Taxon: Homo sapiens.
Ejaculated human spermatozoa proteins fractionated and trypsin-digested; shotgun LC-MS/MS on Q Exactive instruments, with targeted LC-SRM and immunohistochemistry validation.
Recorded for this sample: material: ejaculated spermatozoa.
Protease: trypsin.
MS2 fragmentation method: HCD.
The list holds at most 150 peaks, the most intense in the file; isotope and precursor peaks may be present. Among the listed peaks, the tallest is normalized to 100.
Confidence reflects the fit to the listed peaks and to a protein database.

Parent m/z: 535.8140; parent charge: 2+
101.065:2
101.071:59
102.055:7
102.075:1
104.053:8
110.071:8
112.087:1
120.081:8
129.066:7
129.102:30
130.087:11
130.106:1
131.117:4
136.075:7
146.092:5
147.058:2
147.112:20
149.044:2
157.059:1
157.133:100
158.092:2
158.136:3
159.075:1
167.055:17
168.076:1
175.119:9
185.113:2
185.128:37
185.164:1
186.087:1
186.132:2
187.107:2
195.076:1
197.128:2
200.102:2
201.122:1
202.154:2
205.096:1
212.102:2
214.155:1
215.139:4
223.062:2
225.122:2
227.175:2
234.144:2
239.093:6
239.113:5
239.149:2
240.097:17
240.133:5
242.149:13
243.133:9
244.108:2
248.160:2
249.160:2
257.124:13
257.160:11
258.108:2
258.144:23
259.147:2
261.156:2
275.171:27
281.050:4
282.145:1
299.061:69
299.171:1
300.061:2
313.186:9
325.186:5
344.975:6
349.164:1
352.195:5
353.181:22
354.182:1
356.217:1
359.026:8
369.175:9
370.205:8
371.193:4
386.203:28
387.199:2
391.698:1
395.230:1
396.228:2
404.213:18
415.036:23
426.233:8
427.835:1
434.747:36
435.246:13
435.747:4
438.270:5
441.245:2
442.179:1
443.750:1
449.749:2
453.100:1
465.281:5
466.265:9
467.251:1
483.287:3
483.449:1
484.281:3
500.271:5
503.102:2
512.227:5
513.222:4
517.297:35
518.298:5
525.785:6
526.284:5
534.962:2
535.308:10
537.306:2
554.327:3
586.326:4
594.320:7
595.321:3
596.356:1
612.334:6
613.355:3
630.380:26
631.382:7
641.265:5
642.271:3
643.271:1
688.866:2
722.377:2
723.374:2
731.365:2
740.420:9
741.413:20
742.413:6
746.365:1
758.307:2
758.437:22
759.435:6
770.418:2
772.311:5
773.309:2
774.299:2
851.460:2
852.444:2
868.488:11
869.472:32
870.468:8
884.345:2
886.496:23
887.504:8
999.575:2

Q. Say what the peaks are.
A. 147.112 (y1 +K); 275.171 (y2 +Q); 404.213 (y3 +E); 517.297 (y4 +L); 630.380 (y5 +L); 758.437 (y6 +Q); 886.496 (y7 +Q); 443.750 (y7^2); 999.575 (y8 +L); 185.128 (b2 +AL); 313.186 (b3 +Q); 441.245 (b4 +Q); 554.327 (b5 +L); 129.102 (y1-H2O); 130.087 (y1-NH3); 257.160 (y2-H2O); 258.144 (y2-NH3); 386.203 (y3-H2O); 500.271 (y4-NH3); 613.355 (y5-NH3); 740.420 (y6-H2O); 741.413 (y6-NH3); 868.488 (y7-H2O); 869.472 (y7-NH3); 434.747 (y7-H2O^2); 157.133 (a2); 214.155 (internal LQ-CO); 215.139 (internal LE-CO); 225.122 (internal LE-H2O); 227.175 (internal LL); 240.097 (internal EQ-H2O); 242.149 (internal LQ); 243.133 (internal LE); 257.124 (internal QQ); 258.108 (internal EQ); 353.181 (internal LEQ-H2O); 356.217 (internal LLE); 370.205 (internal LQQ); 371.193 (internal LEQ); 101.071 (imm Q); 102.055 (imm E); 102.075 (imm Q iso1); 130.106 (y1-H2O iso1); 158.136 (a2 iso1); 186.132 (b2 iso1); 259.147 (y2-NH3 iso1); 354.182 (internal LEQ-H2O iso1); 435.246 (y7-H2O^2 iso1); 435.747 (y7-H2O^2 iso2); 518.298 (y4 iso1); 631.382 (y5 iso1); 742.413 (y6-NH3 iso1); 759.435 (y6 iso1); 870.468 (y7-NH3 iso1); 887.504 (y7 iso1)

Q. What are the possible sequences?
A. ALQQLLEQK
Confidence: very strong
Other contenders: -

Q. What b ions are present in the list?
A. b2, b3, b4 and b5.

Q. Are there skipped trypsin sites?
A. No.

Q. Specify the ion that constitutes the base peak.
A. m/z 157.133 is due to a2, that is, the first 2 residues (AL), charge 1+, minus CO.

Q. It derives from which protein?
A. Protein chibby homolog 2 (CBY2, Q8NA61), residues 256 to 264.